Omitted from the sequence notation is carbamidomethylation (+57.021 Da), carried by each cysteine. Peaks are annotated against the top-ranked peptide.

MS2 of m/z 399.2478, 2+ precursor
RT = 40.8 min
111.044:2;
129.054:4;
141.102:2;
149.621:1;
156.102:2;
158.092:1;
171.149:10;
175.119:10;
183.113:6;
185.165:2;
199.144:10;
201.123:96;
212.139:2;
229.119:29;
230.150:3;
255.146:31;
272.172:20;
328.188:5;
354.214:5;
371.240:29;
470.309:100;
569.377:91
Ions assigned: y1 = 175.119 | y2 = 272.172 | y3 = 371.240 | y4 = 470.309 | y5 = 569.377 | b2 = 229.119 | b3 = 328.188 | y1-NH3 = 158.092 | y2-NH3 = 255.146 | y3-NH3 = 354.214 | a2 = 201.123 | internal VV-CO = 171.149 | internal VV = 199.144
Interpretation: DLVVVPR, probability 99%
Modifications: none | Formula: C36H64N10O10 | Intensity explained: 95% | Cleavages seen: 5 of 6 | Organism: Staphylococcus aureus | Measured neutral mass: 796.481 Da

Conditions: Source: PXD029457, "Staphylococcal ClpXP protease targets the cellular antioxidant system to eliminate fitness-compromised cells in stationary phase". organism=Staphylococcus aureus. The digest was prepared with trypsin. Instrument for these spectra: Orbitrap Fusion Lumos.